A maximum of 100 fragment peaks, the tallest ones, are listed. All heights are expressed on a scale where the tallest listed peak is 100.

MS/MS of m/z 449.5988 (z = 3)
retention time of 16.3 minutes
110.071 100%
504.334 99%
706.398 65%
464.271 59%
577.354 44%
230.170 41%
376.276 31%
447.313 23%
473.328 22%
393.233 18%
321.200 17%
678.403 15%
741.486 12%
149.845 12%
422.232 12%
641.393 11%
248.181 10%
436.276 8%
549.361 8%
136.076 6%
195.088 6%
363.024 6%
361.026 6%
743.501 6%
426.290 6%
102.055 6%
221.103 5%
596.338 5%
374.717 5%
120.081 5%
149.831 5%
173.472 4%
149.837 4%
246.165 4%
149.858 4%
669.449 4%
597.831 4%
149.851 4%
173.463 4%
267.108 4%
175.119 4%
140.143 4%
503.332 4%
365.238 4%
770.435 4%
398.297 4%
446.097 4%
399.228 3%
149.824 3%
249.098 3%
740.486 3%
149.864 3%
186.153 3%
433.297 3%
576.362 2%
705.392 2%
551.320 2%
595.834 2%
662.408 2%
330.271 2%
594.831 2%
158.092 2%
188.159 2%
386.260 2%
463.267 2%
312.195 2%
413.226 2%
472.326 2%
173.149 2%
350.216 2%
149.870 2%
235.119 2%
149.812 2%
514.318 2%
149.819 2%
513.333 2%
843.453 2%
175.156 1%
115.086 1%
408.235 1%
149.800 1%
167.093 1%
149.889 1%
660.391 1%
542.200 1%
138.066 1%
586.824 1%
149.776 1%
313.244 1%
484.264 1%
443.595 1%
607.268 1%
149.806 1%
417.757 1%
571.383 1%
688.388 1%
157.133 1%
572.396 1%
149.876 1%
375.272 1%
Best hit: [TMT6plex]-YAIEHGAK[TMT6plex]
Reliability: high
Also possible: none in contention
PTMs: a TMT 6/10/11-plex tag on the N-terminus and a TMT 6/10/11-plex tag on K8
Chemical formula: C56[13C]8H101N13[15N]2O16
Theoretical neutral mass: 1345.7760 Da
Precursor mass error: -1.0 ppm
Share of listed intensity explained: 71%
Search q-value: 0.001
From protein: Phosphoglycerate kinase (CTHT_0037370, G0S7X8)
Residues: 50-57
Protein's organism: Chaetomium thermophilum
Measured neutral mass: 1345.775 Da
Order not fixed by the main ion series: none
What each peak is: 102.06 (immonium E) | 110.07 (immonium H) | 136.08 (immonium Y) | 167.09 (internal HG-28) | 195.09 (internal HG) | 230.17 (cleaved tag) | 249.10 (internal EH-18) | 267.11 (internal EH) | 321.20 (y4(2+)) | 365.24 (a1) | 376.28 (y1) | 393.23 (b1) | 413.23 (b5-18(2+)) | 422.23 (b5(2+)) | 436.28 (a2) | 443.60 (precursor-18(3+)) | 447.31 (y2) | 464.27 (b2) | 504.33 (y3) | 549.36 (a3) | 577.35 (b3) | 641.39 (y4) | 678.40 (a4) | 688.39 (b4-18) | 706.40 (b4) | 770.44 (y5) | 843.45 (b5)

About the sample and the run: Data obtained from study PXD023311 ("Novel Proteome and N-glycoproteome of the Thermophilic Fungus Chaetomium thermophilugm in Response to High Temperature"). The sample analysed here came from Thermochaetoides thermophila. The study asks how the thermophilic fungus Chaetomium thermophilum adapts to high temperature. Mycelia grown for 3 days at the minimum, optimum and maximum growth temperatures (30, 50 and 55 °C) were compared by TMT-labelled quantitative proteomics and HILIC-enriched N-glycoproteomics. Recorded for this sample: strain: CGMCC 3.17990; material: mycelium; medium: CCM medium; time: 3 days growth; temperature: 30, 50 and 55 °C mixed in one TMT set; fraction: 4. Protease: trypsin. Fragmentation was carried out by HCD, with Q Exactive Plus as the instrument.